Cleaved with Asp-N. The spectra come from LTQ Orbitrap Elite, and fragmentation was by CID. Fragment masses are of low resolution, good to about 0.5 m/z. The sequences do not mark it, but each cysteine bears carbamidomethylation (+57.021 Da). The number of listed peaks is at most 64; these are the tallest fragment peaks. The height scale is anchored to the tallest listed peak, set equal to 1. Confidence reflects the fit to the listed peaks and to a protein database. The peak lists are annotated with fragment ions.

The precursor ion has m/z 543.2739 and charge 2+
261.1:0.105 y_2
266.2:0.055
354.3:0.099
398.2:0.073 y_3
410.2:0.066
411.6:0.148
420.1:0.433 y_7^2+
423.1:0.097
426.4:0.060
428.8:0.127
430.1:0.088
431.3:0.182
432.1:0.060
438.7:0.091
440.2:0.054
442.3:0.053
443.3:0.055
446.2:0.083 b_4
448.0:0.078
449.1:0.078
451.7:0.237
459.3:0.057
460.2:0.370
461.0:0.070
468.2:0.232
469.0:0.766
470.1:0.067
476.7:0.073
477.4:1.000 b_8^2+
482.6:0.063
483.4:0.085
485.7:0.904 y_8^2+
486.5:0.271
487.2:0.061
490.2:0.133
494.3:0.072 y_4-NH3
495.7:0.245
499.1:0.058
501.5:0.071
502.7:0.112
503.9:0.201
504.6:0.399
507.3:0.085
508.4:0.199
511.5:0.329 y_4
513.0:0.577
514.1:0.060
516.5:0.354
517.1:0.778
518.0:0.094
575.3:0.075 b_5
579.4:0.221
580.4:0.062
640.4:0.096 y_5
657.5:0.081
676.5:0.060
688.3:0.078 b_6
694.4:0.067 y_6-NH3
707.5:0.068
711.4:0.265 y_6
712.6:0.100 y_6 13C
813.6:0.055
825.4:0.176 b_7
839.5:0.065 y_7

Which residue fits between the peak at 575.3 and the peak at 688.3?
The separation is 113.0, consistent with leucine or isoleucine (L/I) at residue mass 113.1.

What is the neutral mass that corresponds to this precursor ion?
1084.533 Da [(m/z − 1.00728) × 2].

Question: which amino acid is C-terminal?
That is asparagine (N).

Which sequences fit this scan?
DMKAELHKN [0.99]

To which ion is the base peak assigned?
m/z 477.4, ion b_8^2+, the first 8 residues (DMKAELHK), charge 2+.

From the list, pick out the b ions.
b4, b5, b6, b7 and b8.

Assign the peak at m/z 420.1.
Ion: y_7^2+. m/z: 420.1. Corresponds to the last 7 residues (KAELHKN), charge 2+.